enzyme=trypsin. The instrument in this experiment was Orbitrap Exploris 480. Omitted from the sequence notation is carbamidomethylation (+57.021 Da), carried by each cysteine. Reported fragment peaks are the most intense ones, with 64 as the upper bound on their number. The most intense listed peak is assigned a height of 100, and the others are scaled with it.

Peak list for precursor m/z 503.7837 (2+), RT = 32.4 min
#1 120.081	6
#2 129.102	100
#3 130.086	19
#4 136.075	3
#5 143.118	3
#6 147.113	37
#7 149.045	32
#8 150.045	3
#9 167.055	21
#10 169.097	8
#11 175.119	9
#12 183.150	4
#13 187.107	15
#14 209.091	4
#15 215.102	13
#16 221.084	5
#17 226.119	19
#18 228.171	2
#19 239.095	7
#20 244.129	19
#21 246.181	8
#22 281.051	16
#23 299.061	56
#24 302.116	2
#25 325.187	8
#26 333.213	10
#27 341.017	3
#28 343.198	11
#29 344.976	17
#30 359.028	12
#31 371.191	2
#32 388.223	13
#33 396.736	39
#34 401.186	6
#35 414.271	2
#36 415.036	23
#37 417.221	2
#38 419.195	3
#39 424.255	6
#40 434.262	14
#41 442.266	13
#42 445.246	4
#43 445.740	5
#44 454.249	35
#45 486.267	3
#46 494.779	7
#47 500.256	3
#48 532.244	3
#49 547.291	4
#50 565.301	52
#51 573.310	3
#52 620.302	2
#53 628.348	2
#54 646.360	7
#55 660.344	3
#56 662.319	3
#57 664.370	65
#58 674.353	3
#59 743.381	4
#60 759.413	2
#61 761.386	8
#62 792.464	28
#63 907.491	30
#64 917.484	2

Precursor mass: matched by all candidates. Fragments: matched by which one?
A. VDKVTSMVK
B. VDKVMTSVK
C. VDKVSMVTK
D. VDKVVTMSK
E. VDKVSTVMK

(B)

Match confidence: confident
Assignments: y1 at 147.113; y2 at 246.181; y3 at 333.213; y4 at 434.262; y5 at 565.301; y6 at 664.370; y7 at 792.464; y7^2 at 396.736; y8 at 907.491; y8^2 at 454.249; b2 at 215.102; b3 at 343.198; b4 at 442.266; b5 at 573.310; b6 at 674.353; b7 at 761.386; y1-H2O at 129.102; y1-NH3 at 130.086; y2-H2O at 228.171; y5-H2O at 547.291; y6-H2O at 646.360; y7-NH3^2 at 388.223; y8-H2O^2 at 445.246; y8-NH3^2 at 445.740; b3-H2O at 325.187; b4-H2O at 424.255; b7-H2O at 743.381; a2 at 187.107; a4 at 414.271; prec-H2O^2 at 494.779; int. DK at 244.129; int. VMTS at 419.195